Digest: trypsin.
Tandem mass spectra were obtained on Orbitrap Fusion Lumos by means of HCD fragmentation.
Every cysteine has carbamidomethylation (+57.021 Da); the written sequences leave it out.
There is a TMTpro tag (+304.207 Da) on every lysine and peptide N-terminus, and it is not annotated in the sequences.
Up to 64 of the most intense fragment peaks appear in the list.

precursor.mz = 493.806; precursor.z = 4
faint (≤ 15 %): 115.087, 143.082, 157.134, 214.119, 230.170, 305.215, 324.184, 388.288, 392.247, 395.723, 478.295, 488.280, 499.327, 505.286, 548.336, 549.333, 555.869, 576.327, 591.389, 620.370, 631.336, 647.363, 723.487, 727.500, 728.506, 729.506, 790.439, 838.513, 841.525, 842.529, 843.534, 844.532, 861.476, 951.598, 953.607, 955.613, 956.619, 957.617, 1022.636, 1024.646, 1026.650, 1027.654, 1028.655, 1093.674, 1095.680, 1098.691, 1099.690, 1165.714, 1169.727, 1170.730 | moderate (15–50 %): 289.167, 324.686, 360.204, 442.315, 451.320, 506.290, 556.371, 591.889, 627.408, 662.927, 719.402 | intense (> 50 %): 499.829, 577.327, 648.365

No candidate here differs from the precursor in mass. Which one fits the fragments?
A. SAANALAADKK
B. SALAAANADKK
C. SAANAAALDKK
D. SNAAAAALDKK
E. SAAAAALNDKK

Option D.

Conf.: 0.99
Fragment ions:
  451.320 y1
  442.315 y2 2+
  499.829 y3 2+
  556.371 y4 2+
  591.889 y5 2+
  627.408 y6 2+
  662.927 y7 2+
  392.247 b1
  506.290 b2
  577.327 b3
  648.365 b4
  719.402 b5
  790.439 b6
  861.476 b7
  488.280 b2-H2O
  631.336 b4-NH3
  478.295 a2
  549.333 a3
  620.370 a4
  115.087 int AA-CO
  143.082 int AA
  214.119 int AAA
  548.336 int DK
  305.215 whole tag